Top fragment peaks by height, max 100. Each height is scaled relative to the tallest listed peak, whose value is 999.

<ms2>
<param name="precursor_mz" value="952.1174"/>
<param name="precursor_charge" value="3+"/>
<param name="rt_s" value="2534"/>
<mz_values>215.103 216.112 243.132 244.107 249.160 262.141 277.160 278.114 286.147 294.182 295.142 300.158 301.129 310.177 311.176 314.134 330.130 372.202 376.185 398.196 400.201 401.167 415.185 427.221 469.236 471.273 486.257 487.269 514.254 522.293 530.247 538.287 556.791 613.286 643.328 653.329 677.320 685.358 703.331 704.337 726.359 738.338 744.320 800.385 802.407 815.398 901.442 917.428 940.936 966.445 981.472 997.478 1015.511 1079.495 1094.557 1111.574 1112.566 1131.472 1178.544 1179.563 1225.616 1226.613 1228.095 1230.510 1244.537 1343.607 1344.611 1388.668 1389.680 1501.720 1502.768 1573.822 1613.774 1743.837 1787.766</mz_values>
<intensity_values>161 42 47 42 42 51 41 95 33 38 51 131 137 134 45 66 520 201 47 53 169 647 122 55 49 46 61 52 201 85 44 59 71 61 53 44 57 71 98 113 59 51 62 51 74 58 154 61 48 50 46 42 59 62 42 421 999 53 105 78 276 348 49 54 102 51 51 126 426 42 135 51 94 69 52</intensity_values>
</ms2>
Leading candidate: VGGWVGSSMIHMGDTNIPNTFMFIDK
Match probability: 0.99
Mods: none
Elemental formula: C127H192N32O37S3
Calculated monoisotopic mass: 2853.3288 Da
Backbone bonds with an ion: 13 of 25
Order not shown by the fragments: V1-W4, G6-S7, S8-M9, M12-N16, T20-F21, F23-I24, D25-K26
Fragment assignments: {"y9": 1112.566, "y10 iso1": 1226.613, "y10": 1225.616, "a4": 372.202, "b4": 400.201, "y7": 901.442, "internal GGW": 301.129, "y21++": 1178.544, "y4": 522.293, "y15": 1743.837, "y8": 1015.511, "b6-H2O": 538.287, "b7": 643.328, "y2": 262.141, "y22++": 1228.095, "y16++": 940.936, "internal FID": 376.185, "y5": 653.329, "y17++": 997.478}
Looks chimeric with: DVDALYNPLSEFEVYK (2+), giving b2 215.103, y2 310.177, b3 330.130, b4 401.167, b5 514.254, b6 677.320, y5 685.358, y9 1111.574

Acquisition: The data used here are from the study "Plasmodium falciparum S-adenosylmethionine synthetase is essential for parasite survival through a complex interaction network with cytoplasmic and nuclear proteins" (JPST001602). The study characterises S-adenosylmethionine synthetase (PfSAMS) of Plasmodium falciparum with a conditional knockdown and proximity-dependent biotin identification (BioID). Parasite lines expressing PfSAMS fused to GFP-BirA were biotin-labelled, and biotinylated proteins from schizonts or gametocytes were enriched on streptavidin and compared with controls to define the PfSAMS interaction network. The sample: organism: Plasmodium falciparum; strain: NF54; extract: streptavidin pull-down of biotinylated proteins; method: nanoLC-MS/MS Orbitrap Exploris 480 DDA positive mode. Digestion enzyme: trypsin. How were the ions fragmented? By HCD.